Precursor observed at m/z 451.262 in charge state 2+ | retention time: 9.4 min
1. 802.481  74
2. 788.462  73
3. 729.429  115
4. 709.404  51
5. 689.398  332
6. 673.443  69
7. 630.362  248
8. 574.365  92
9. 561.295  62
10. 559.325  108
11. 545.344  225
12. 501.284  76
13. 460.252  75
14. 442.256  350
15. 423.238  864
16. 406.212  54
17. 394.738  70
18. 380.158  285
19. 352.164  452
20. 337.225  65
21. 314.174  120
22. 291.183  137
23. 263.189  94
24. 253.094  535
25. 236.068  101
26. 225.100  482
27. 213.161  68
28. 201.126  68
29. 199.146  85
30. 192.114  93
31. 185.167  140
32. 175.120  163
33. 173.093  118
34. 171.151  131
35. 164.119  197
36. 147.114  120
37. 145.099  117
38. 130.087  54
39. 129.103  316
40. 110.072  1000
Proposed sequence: TAVAVTSPR [near certain, 99%]
Formula: C38H68N12O13 | Cleavages seen: 5 of 8 | Neutral mass: 900.509 Da | Order not shown by the fragments: T1-A2, T6-P8
Ions assigned: y1 at 175.120, y4 at 460.252, y5 at 559.325, y6 at 630.362, y7 at 729.429, b2 at 173.093, a2 at 145.099, parent-H2O++ at 442.256

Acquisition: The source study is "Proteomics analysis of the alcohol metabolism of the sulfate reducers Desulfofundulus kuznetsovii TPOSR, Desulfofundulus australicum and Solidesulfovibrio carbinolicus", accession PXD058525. Experimental condition: material: cells; genotype: wild type; treatment: electron donor: ethanol; dose: 20 mM; medium: sulfate basal medium with cobalt and vitamin B12; time: mid-exponential phase. The protease here was trypsin. Note that the data were acquired on Orbitrap Exploris 480 with HCD fragmentation.